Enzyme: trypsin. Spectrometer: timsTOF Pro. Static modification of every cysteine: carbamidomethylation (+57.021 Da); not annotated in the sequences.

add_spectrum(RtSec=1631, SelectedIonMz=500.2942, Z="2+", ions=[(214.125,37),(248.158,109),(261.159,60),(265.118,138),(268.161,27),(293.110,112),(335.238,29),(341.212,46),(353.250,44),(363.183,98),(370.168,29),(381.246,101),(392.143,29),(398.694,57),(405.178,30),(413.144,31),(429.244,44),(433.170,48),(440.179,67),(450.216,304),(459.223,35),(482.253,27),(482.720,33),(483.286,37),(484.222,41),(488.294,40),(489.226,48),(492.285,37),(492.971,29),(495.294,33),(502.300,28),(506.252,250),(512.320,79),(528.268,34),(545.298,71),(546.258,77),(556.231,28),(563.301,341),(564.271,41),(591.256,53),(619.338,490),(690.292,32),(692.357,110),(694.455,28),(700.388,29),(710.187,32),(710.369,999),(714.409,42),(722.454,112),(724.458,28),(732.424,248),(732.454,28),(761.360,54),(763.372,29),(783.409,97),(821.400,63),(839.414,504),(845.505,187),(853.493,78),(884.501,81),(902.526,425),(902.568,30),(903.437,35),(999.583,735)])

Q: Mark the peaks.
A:
506.252 → y5
619.338 → y6 +I
732.424 → y7 +I
845.505 → y8 +L
902.526 → y9 +G
268.161 → b3 +PGL
381.246 → b4 +I
853.493 → b9
489.226 → y5-NH3
714.409 → y7-H2O
999.583 → precursor

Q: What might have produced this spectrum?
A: PGLIINTGSK
Certainty: almost certain, 99%
Alternative assignments: n/a

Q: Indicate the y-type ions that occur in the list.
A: y5, y6, y7, y8 and y9.

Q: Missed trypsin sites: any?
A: None present.

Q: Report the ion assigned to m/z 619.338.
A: m/z 619.338 is y6: the last 6 residues (INTGSK), charge 1+.

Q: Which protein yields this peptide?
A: Short chain dehydrogenase (CCNA_03799, A0A0H3CG21), residues 161 to 170.